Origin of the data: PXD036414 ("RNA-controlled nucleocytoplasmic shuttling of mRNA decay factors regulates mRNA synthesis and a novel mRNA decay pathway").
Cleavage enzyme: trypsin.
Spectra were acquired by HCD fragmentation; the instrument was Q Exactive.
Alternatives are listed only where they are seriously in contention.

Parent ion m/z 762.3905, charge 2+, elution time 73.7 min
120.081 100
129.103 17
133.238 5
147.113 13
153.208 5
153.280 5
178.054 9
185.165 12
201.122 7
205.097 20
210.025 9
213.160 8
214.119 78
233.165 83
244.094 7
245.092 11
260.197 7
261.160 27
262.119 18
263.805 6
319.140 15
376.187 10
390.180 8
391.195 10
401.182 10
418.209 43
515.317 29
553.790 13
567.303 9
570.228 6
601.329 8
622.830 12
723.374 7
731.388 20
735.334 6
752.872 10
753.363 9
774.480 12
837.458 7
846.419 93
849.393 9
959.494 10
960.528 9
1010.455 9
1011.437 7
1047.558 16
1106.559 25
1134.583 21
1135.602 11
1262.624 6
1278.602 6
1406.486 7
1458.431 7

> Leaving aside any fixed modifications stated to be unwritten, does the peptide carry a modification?
None to report.

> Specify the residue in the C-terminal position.
Lysine [K].

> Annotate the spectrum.
  147.113 y(1)
  260.197 y(2)
  774.480 y(7)
  960.528 y(9)
  1047.558 y(10)
  1134.583 y(11)
  262.119 b(2)
  390.180 b(3)
  129.103 y(1)-H2O
  622.830 y(12)-H2O++
  245.092 b(2)-NH3
  120.081 immonium F

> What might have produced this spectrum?
FNQSSDASQSLVIK 0.99